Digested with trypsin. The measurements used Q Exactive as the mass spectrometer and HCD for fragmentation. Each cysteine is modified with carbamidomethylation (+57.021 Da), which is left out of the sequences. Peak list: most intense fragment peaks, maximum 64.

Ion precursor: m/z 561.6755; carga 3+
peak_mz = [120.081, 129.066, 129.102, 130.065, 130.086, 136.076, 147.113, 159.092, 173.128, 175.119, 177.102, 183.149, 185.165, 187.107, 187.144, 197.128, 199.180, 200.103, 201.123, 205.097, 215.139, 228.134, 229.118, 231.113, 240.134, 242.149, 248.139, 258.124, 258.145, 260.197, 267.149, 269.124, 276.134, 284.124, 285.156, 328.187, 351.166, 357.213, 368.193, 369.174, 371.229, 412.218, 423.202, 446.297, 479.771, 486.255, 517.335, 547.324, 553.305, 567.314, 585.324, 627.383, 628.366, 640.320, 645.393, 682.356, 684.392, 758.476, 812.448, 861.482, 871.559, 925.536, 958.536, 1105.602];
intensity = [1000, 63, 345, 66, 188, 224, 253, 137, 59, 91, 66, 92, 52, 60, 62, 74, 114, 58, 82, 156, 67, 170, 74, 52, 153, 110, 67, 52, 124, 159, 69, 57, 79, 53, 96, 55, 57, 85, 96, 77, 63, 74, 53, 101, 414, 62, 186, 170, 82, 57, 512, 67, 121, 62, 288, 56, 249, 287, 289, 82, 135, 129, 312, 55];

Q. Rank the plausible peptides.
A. KEVEVVQIIQASVIK 0.99

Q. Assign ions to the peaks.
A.
- 129.102: y(1)-18
- 130.086: y(1)-17
- 147.113: y(1)
- 187.107: internal SV
- 200.103: internal QA
- 201.123: internal EV-28
- 215.139: y(4)-17^2
- 228.134: internal VQ
- 229.118: internal EV
- 240.134: b(2)-18
- 242.149: internal QI
- 258.145: b(2)
- 260.197: y(2)
- 328.187: internal VEV
- 357.213: b(3)
- 371.229: y(7)-17^2
- 446.297: y(4)
- 486.255: b(4)
- 517.335: y(5)
- 567.314: b(5)-18
- 585.324: b(5)
- 627.383: y(6)-18
- 628.366: y(6)-17
- 645.393: y(6)
- 684.392: b(6)
- 758.476: y(7)
- 812.448: b(7)
- 871.559: y(8)
- 925.536: b(8)